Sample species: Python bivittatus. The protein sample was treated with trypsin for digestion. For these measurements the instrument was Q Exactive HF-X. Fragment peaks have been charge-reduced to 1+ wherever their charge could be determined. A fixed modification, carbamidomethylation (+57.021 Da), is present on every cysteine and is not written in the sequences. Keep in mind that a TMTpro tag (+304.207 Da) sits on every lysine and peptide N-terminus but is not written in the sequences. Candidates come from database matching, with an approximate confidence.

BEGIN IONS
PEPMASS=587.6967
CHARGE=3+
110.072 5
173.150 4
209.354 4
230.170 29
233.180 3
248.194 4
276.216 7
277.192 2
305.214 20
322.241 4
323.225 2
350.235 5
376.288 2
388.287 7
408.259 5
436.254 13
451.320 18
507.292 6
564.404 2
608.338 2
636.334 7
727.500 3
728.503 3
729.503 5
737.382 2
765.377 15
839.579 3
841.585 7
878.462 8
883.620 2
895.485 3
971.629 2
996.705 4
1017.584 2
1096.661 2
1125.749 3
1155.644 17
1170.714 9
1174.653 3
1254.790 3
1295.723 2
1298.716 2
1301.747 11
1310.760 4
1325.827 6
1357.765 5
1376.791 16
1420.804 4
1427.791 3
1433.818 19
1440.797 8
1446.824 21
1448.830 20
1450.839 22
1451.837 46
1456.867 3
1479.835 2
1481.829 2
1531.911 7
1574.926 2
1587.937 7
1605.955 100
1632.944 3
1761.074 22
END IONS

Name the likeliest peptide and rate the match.
MAEELKK 0.99

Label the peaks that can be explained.
p 1761.07 | tag ion 305.21 | y1 451.32 | b4 765.38 | b1 436.25 | b5 878.46 | b3 636.33 | b2 507.29 | y6 1325.83 | a1 408.26 | y3 996.71 | b6 1310.76 | y5 1254.79 | y4 1125.75 | a4 737.38 | y2 883.62 | a3 608.34

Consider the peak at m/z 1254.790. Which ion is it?
You are looking at y5 at m/z 1254.790, which corresponds to the last 5 residues (EELKK), charge 1+.